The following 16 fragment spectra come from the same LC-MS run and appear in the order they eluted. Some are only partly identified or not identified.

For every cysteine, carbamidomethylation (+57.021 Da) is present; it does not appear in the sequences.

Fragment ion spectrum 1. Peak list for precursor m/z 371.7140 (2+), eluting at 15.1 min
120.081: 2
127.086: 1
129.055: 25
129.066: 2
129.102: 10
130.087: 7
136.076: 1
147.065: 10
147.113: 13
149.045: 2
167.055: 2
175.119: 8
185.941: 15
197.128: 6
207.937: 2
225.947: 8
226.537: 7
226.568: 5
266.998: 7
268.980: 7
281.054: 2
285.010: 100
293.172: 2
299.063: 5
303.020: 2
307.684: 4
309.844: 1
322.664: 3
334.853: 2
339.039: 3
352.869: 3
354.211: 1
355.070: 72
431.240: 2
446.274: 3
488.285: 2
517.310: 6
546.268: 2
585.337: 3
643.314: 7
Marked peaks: 129.066 [b2], 175.119 [y1], 307.684 [y6^2], 446.274 [y4], 517.310 [y5]
Likeliest peptide: AGPAASIR, good
Mods: none
Calculated mass: 741.4133 Da
Precursor error: +0.1 ppm
Share of listed intensity explained: 6%
Cleavages seen: 4 of 7
Protein: Epoxide hydrolase N-terminal domain-containing protein (FOMPIDRAFT_1165054, S8FJW2)
Neutral mass: 741.413 Da

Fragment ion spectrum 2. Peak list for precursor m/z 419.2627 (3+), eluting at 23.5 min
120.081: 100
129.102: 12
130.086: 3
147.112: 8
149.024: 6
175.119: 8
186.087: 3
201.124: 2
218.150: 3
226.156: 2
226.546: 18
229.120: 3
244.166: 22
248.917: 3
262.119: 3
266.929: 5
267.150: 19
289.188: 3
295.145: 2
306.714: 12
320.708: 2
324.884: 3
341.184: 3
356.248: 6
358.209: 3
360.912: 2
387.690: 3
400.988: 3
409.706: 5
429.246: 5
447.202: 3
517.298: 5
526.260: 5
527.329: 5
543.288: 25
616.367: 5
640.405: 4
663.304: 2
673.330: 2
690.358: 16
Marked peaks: 129.102 [y1-H2O], 130.086 [y1-NH3], 147.112 [y1], 201.124 [y2-NH3], 218.150 [y2], 289.188 [y3], 320.708 [b5^2], 517.298 [y5], 527.329 [b4], 616.367 [y6], 640.405 [b5]
Likeliest peptide: RKLELVVEAAK, good
Mods: none
Calculated mass: 1254.7660 Da
Precursor error: +0.2 ppm
Share of listed intensity explained: 15%
Cleavages seen: 6 of 10
Neutral mass: 1254.766 Da
Probably co-isolated: FFNANPK, 2+, precursor 419.22. Ions: 244.166 [y2], 295.145 [b2], 358.209 [y3], 429.246 [y4], 543.288 [y5], 690.358 [y6]

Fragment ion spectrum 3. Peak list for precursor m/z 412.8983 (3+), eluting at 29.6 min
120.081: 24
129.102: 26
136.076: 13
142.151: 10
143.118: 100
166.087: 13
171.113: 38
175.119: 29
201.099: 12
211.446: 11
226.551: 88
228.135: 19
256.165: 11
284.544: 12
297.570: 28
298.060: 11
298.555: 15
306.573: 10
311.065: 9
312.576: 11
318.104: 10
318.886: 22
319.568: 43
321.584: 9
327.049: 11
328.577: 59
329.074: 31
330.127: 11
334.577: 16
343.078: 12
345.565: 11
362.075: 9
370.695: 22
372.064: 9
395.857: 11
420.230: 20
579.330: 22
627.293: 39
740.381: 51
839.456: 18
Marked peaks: 143.118 [a2], 171.113 [b2], 175.119 [y1], 228.135 [internal AGV], 256.165 [internal GVV], 370.695 [y7^2], 420.230 [y8^2], 627.293 [y6], 740.381 [y7], 839.456 [y8]
Likeliest peptide: GLAGVVLSNHGGR, good
Mods: none
Calculated mass: 1235.6735 Da
Precursor error: -0.3 ppm
Share of listed intensity explained: 37%
Cleavages seen: 5 of 12
Neutral mass: 1235.673 Da

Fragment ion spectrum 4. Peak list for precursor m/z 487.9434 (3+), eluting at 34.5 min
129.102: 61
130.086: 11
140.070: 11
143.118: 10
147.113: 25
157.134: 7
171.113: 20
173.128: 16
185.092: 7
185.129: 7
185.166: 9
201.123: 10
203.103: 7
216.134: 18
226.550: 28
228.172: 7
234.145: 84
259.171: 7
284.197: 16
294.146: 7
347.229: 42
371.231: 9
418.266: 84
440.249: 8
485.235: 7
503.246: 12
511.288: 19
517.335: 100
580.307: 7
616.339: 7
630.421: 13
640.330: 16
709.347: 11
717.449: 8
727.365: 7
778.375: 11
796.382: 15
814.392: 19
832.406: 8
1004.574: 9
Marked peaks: 129.102 [y1-H2O], 130.086 [y1-NH3], 143.118 [internal VA-CO], 147.113 [y1], 157.134 [internal AL-CO], 171.113 [internal VA], 185.129 [internal AL], 201.123 [y4-NH3^2], 203.103 [a2], 216.134 [y2-H2O], 228.172 [internal VK], 234.145 [y2], 259.171 [y5^2], 284.197 [internal IVA], 347.229 [y3], 371.231 [internal SIVA], 418.266 [y4], 440.249 [b4-H2O], 511.288 [b5-H2O], 517.335 [y5], 630.421 [y6], 640.330 [b6-H2O], 717.449 [y7], 727.365 [b7-H2O], 814.392 [b8-H2O], 832.406 [b8]
Likeliest peptide: ETVKAESSIVALSK, firm
Mods: none
Calculated mass: 1460.8086 Da
Precursor error: -0.2 ppm
Share of listed intensity explained: 80%
Cleavages seen: 7 of 13
Neutral mass: 1460.808 Da

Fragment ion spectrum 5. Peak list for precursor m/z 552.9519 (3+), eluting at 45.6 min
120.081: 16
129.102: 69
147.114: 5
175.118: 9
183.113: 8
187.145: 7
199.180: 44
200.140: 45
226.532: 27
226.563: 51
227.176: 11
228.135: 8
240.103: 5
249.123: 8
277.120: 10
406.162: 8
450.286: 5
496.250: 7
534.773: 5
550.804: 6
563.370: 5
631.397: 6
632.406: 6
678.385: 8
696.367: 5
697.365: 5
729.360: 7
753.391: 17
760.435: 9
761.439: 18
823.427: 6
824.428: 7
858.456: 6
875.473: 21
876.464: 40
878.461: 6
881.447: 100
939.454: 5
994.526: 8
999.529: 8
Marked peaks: 120.081 [imm. F], 129.102 [y1-H2O], 147.114 [y1], 183.113 [b2-NH3], 200.140 [b2], 450.286 [y3], 563.370 [y4], 678.385 [y5], 697.365 [y11-CH4SO^2], 729.360 [y11^2], 875.473 [y7-CH4SO], 939.454 [y7]
Likeliest peptide: AKFEELNM[Oxidation]DLFRK, firm
Mods: oxidation on M8
Calculated mass: 1655.8341 Da
Precursor error: -0.2 ppm
Share of listed intensity explained: 31%
Cleavages seen: 6 of 12
Neutral mass: 1655.834 Da

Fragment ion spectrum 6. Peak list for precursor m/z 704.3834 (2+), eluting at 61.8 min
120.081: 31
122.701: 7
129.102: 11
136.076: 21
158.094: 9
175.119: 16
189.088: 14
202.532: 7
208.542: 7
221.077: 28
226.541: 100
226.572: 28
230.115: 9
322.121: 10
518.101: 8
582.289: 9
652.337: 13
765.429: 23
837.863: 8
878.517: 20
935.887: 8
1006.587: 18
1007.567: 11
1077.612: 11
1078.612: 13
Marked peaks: 136.076 [imm. Y], 158.094 [y1-NH3], 175.119 [y1], 230.115 [b3], 652.337 [y5], 765.429 [y6], 878.517 [y7], 1006.587 [y8], 1077.612 [y9], 1078.612 [y9 isotope]
Likeliest peptide: GATTAQILYNISR, firm
Mods: none
Calculated mass: 1406.7518 Da
Precursor error: +0.3 ppm
Share of listed intensity explained: 35%
Cleavages seen: 7 of 12
Protein: Uncharacterized protein (FOMPIDRAFT_124342, S8F960)
Neutral mass: 1406.752 Da

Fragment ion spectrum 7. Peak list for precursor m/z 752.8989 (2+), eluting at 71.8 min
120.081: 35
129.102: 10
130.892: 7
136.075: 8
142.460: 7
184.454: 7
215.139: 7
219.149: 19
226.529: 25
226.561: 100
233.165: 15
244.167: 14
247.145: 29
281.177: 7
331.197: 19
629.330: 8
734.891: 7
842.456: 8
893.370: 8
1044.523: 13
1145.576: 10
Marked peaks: 120.081 [imm. F], 129.102 [y1-H2O], 219.149 [a2], 244.167 [y2], 247.145 [b2], 842.456 [y8], 1044.523 [y10], 1145.576 [y11]
Likeliest peptide: VFITSDLGEDALPK, good
Mods: none
Calculated mass: 1503.7821 Da
Precursor error: +0.8 ppm
Share of listed intensity explained: 38%
Cleavages seen: 5 of 13
Neutral mass: 1503.783 Da

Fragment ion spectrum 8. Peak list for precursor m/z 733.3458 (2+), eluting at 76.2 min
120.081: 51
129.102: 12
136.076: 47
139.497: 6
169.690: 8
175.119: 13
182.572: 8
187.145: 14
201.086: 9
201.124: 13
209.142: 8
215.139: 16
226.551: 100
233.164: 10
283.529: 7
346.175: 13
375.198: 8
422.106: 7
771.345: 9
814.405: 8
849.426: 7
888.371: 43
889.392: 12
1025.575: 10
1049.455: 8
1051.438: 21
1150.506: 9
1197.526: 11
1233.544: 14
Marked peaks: 136.076 [imm. Y], 215.139 [y2], 888.371 [b7], 1051.438 [b8], 1150.506 [b9], 1233.544 [b10-H2O]
Likeliest peptide: KDEEWAEYVTVP, good
Mods: none
Calculated mass: 1464.6773 Da
Precursor error: -0.2 ppm
Share of listed intensity explained: 30%
Cleavages seen: 4 of 11
Protein: Pyridoxamine 5'-phosphate oxidase Alr4036 family FMN-binding domain-containing protein (FOMPIDRAFT_1042770, S8E380)
Neutral mass: 1464.677 Da

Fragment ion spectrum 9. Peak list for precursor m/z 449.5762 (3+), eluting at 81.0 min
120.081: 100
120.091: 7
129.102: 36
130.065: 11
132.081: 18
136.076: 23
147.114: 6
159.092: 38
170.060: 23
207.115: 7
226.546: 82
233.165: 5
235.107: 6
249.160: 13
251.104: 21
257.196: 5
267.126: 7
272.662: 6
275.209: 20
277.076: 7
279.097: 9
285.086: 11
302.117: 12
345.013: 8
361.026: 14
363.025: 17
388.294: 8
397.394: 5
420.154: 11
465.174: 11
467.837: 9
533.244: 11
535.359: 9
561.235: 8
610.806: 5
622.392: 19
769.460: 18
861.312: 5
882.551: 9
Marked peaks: 120.081 [imm. F], 129.102 [y1-H2O], 136.076 [imm. Y], 147.114 [y1], 159.092 [imm. W], 207.115 [internal FS-CO], 235.107 [internal FS], 251.104 [internal DY-CO], 257.196 [y2-H2O], 275.209 [y2], 279.097 [internal DY], 302.117 [b2], 388.294 [y3], 465.174 [b3], 535.359 [y4], 622.392 [y5], 769.460 [y6], 882.551 [y7]
Likeliest peptide: WDYIFSFIKK, firm
Mods: none
Calculated mass: 1345.7071 Da
Precursor error: -0.2 ppm
Share of listed intensity explained: 56%
Cleavages seen: 8 of 9
Neutral mass: 1345.707 Da

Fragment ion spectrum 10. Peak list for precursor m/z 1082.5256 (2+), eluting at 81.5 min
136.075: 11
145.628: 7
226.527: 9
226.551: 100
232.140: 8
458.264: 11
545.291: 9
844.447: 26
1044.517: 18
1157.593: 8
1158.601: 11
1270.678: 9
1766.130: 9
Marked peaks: 136.075 [imm. Y], 458.264 [y4], 545.291 [y5], 844.447 [y8], 1044.517 [y10], 1157.593 [y11], 1158.601 [y11 isotope], 1270.678 [y12]
Likeliest peptide: YDEAASWALIAEPTTSPDVK, good
Mods: none
Calculated mass: 2163.0372 Da
Precursor error: -0.2 ppm
Share of listed intensity explained: 44%
Cleavages seen: 6 of 19
Protein: Glucosidase II subunit alpha (FOMPIDRAFT_158335, S8ECS5)
Neutral mass: 2163.037 Da

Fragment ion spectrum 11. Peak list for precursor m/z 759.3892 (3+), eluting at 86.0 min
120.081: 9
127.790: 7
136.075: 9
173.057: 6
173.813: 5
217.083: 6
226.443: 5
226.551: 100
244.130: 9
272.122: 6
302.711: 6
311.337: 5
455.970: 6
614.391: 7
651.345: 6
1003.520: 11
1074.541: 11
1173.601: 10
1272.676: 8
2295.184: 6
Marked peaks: 120.081 [imm. F], 173.057 [b2], 244.130 [a3], 272.122 [b3], 614.391 [y5], 1003.520 [y8], 1074.541 [y9], 1173.601 [y10], 1272.676 [y11]
Likeliest peptide: DGVSEGQFAIVVAEEMPEIKK, good
Mods: none
Calculated mass: 2275.1406 Da
Precursor error: +2.3 ppm
Share of listed intensity explained: 32%
Cleavages seen: 7 of 20
Neutral mass: 2275.146 Da

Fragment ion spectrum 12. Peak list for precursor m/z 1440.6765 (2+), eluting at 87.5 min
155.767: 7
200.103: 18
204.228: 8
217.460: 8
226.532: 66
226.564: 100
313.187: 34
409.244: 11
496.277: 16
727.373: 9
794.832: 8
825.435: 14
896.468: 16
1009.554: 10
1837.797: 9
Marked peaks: 200.103 [b2], 313.187 [b3], 409.244 [y3], 496.277 [y4], 825.435 [y7], 896.468 [y8], 1009.554 [y9]
Likeliest peptide: QAILSETGGGETTSCYTDLASELSYVK, good
Mods: only the fixed ones
Calculated mass: 2879.3382 Da
Precursor error: +0.1 ppm
Share of listed intensity explained: 35%
Cleavages seen: 7 of 26
Protein: cellulase (FOMPIDRAFT_100175, S8EE09)
Neutral mass: 2879.338 Da

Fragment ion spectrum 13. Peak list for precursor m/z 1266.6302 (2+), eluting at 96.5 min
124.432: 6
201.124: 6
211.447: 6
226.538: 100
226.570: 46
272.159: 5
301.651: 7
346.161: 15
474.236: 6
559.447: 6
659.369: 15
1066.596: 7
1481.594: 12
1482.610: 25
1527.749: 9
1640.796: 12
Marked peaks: 201.124 [b2], 272.159 [b3], 659.369 [y7], 1527.749 [y15], 1640.796 [y16]
Likeliest peptide: TVASGFDTIIDSGTTLMYGPTSAVK, tentative
Neutral mass: 2531.246 Da

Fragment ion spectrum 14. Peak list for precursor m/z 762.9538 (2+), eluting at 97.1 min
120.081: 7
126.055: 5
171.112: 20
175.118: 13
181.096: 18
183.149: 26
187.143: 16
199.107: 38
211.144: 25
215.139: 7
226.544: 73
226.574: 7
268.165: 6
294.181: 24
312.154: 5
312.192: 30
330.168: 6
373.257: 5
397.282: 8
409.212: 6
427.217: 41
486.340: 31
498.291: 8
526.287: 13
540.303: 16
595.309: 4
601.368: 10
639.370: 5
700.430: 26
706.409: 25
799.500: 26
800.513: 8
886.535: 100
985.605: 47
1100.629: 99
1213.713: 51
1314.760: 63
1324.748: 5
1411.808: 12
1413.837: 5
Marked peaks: 171.112 [internal PT-CO], 175.118 [y1], 181.096 [internal PT-H2O], 183.149 [a2], 187.143 [internal TI-CO], 199.107 [internal PT], 211.144 [b2], 215.139 [internal TI], 294.181 [b3-H2O], 312.154 [internal TID-H2O], 312.192 [b3], 330.168 [internal TID], 373.257 [y3], 427.217 [internal PTID], 486.340 [y4], 526.287 [internal PTIDV], 540.303 [b5], 601.368 [y5], 639.370 [b6], 700.430 [y6], 706.409 [y13^2], 799.500 [y7], 886.535 [y8], 985.605 [y9], 1100.629 [y10], 1213.713 [y11], 1314.760 [y12], 1411.808 [y13]
Likeliest peptide: IPTIDVSVVDLVVR, firm
Mods: none
Calculated mass: 1523.8923 Da
Precursor error: +0.5 ppm
Share of listed intensity explained: 85%
Cleavages seen: 12 of 13
Protein: Glyceraldehyde-3-phosphate dehydrogenase (FOMPIDRAFT_1024445, S8FB90)
Neutral mass: 1523.893 Da

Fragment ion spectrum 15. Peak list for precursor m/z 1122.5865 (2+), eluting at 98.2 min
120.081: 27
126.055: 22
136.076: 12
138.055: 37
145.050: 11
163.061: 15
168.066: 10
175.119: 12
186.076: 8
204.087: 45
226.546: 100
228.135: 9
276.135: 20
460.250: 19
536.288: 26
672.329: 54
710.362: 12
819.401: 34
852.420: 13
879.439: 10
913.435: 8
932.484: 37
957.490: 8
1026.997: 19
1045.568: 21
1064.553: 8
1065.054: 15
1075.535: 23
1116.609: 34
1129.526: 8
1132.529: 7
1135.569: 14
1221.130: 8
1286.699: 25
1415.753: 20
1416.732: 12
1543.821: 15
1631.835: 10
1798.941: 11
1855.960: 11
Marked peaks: 120.081 [imm. F], 175.119 [y1], 276.135 [b3], 460.250 [y4], 672.329 [y6], 819.401 [y7], 932.484 [y8], 1045.568 [y9], 1116.609 [y10], 1415.753 [y13], 1543.821 [y14], 1798.941 [y17], 1855.960 [y18]
Likeliest peptide: GAFLGPASQEGIAILFPDTSPR, firm
Mods: none
Calculated mass: 2243.1586 Da
Precursor error: -0.1 ppm
Share of listed intensity explained: 39%
Cleavages seen: 12 of 21
Neutral mass: 2243.158 Da

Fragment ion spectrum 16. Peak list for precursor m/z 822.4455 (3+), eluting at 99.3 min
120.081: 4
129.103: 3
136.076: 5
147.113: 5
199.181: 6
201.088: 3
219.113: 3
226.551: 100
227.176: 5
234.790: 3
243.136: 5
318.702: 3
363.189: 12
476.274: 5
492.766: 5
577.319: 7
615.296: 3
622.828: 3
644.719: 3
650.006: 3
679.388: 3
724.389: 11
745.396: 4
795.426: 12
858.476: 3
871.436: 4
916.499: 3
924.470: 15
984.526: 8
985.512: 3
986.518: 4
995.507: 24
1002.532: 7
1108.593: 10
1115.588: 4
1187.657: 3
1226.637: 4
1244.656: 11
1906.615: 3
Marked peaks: 120.081 [imm. F], 129.103 [y1-H2O], 147.113 [y1], 199.181 [a2], 201.088 [internal AE], 219.113 [internal AF], 227.176 [b2], 243.136 [internal LE], 363.189 [y3], 476.274 [y4], 577.319 [y5], 724.389 [y6], 745.396 [b7], 795.426 [y7], 858.476 [b8], 924.470 [y8], 984.526 [b10-H2O], 985.512 [b10-NH3], 995.507 [y9], 1002.532 [b10], 1108.593 [y10], 1226.637 [b12-H2O], 1244.656 [b12]
Likeliest peptide: LIGNSM[Oxidation]ILGSLEILAEAFTLSEK, firm
Mods: oxidation on M6
Calculated mass: 2464.3135 Da
Precursor error: +0.5 ppm
Share of listed intensity explained: 53%
Cleavages seen: 14 of 22
Protein: NAD-binding protein (FOMPIDRAFT_160588, S8FYR4)
Neutral mass: 2464.315 Da

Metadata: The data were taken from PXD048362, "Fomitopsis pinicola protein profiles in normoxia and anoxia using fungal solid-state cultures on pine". Species sampled: Fomitopsis pinicola. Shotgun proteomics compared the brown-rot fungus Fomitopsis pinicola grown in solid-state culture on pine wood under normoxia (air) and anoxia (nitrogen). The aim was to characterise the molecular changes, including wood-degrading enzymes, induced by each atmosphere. The proteins had been digested by trypsin. Data were collected on Orbitrap Exploris 480.